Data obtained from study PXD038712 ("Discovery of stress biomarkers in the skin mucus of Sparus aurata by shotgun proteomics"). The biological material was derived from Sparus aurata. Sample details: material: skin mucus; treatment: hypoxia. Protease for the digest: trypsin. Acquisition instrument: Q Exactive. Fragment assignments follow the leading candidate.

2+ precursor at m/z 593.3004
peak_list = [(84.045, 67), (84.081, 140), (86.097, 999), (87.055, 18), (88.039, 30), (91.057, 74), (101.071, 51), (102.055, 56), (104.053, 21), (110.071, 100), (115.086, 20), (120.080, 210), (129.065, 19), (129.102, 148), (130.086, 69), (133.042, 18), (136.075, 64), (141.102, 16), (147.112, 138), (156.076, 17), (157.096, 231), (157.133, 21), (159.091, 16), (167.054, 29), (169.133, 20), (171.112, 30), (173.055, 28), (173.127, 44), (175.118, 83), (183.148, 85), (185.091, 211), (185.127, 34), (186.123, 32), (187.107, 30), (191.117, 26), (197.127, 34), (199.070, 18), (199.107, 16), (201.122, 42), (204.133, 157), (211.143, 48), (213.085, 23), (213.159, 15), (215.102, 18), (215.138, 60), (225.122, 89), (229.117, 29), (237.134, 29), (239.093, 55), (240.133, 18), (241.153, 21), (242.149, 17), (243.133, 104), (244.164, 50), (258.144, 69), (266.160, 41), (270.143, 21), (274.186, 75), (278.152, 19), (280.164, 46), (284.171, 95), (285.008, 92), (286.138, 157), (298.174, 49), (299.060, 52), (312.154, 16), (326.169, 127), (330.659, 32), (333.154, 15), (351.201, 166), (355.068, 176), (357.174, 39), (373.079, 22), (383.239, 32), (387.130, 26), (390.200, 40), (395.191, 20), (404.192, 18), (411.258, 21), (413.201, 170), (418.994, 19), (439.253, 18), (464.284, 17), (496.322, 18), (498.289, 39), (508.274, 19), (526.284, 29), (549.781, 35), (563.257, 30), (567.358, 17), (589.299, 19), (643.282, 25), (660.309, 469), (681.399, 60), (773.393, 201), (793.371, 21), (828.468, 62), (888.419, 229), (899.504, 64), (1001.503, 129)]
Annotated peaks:
175.118,y1 +R
274.186,y2 +V
563.257,y4 +C[+57.0215]E
660.309,y5 +P
330.659,y5^2+
773.393,y6 +L
888.419,y7 +D
1001.503,y8 +L
549.781,y9^2+ +P
185.091,b2 +SP
298.174,b3 +L
413.201,b4 +D
526.284,b5 +L
643.282,y5-17
280.164,b3-18
395.191,b4-18
508.274,b5-18
157.096,a2
498.289,a5
183.148,PL-28 internal
201.122,LD-28 internal
211.143,PL internal
229.117,LD internal
326.169,PLD internal
387.130,PC[+57.0215]E internal
439.253,PLDL internal
84.045,imm(E-18)
86.097,imm(L/I)
88.039,imm(D)
102.055,imm(E)
133.042,imm(C(cam))
Putative peptide: SPLDLPC[+57.0215]EVR
Chance of being right: 99%
Alternatives: none found
Mods: carbamidomethylation on C7; Monoisotopic mass: 1184.5860 Da; Precursor error: +0.2 ppm; Explained intensity: 51%; Backbone bonds with an ion: 8 of 9; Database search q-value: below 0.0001; Protein: Arachidonate 12-lipoxygenase, 12R-type-like (LOC115592157, A0A671WZH0); Order not shown by the fragments: C7-E8